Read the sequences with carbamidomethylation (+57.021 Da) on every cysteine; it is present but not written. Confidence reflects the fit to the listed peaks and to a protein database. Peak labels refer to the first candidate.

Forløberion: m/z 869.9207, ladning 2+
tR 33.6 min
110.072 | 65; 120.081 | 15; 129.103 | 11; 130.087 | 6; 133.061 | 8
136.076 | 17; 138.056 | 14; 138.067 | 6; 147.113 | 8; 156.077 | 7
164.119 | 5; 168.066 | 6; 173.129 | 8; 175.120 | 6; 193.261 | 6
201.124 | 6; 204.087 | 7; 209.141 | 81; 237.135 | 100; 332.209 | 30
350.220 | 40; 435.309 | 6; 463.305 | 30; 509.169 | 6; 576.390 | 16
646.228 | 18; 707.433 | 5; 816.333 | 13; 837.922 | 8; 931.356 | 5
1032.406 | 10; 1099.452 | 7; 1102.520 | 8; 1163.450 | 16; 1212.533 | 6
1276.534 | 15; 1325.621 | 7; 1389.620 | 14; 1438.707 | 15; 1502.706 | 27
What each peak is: [(509.17, "y5"), (646.23, "y6"), (816.33, "y8"), (931.36, "y9"), (1032.41, "y10"), (1163.45, "y11"), (1276.53, "y12"), (1389.62, "y13"), (1502.71, "y14"), (237.14, "b2"), (350.22, "b3"), (463.31, "b4"), (576.39, "b5"), (707.43, "b6"), (1099.45, "y11-CH4SO"), (1212.53, "y12-CH4SO"), (1325.62, "y13-CH4SO"), (1438.71, "y14-CH4SO"), (332.21, "b3-H2O"), (209.14, "a2"), (435.31, "a4"), (837.92, "parent-CH4SO^2+"), (110.07, "Imm-H")]
Hits: {"HVIILMTDGLHNM[Oxidation]GGD": "confident, 99%"}
Mass error: +5.2 ppm
Explained intensity: 79%
Cleavages seen: 9 of 15
Source protein: Complement factor B (CFB, P00751)
Observed mass: 1737.827 Da
Residues the ladder does not order: H1-V2, G9-L10, N12-D16

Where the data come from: The sample was prepared from Homo sapiens. Sample details: material: blood plasma. The fragmentation method was HCD.